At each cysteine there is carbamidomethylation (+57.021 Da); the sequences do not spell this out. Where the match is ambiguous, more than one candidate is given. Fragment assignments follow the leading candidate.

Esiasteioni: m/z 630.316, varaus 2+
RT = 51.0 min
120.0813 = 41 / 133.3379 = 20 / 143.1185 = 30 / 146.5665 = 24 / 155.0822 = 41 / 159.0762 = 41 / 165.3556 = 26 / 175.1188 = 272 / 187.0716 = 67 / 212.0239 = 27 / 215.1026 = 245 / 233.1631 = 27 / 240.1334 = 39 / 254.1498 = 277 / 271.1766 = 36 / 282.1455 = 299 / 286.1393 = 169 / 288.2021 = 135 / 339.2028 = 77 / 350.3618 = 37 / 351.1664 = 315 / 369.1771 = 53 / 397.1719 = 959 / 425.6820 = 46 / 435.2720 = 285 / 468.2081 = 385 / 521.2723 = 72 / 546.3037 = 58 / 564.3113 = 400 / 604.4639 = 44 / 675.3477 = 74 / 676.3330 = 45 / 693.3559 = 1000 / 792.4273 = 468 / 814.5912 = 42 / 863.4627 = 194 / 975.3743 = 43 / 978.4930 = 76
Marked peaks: 175.1188 y(1) | 288.2021 y(2) | 435.2720 y(3) | 564.3113 y(4) | 693.3559 y(5) | 792.4273 y(6) | 863.4627 y(7) | 978.4930 y(8) | 282.1455 b(3) | 397.1719 b(4) | 468.2081 b(5) | 271.1766 y(2)-NH3 | 546.3037 y(4)-H2O | 675.3477 y(5)-H2O | 676.3330 y(5)-NH3 | 155.0822 a(2) | 254.1498 a(3) | 369.1771 a(4) | 159.0762 DA-CO internal | 187.0716 DA internal | 215.1026 VD internal | 286.1393 AVD internal | 120.0813 immonium F
Best hit: [-17.0265]-QAVDAVEEFLR
Estimated probability: 0.99
Modifications: cyclisation to pyroglutamate on the N-terminus
Calculated monoisotopic mass: 1258.6194 Da
Backbone bonds with an ion: 8 of 10
From protein: Cytokine-like nuclear factor N-PAC (GLYR1, Q49A26)
Location: 81-91
Protein's organism: Homo sapiens
Measured neutral mass: 1258.617 Da
Order taken from the database: Q1-V3

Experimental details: Sample source (organism): Homo sapiens. The technique used to fragment the peptides was HCD.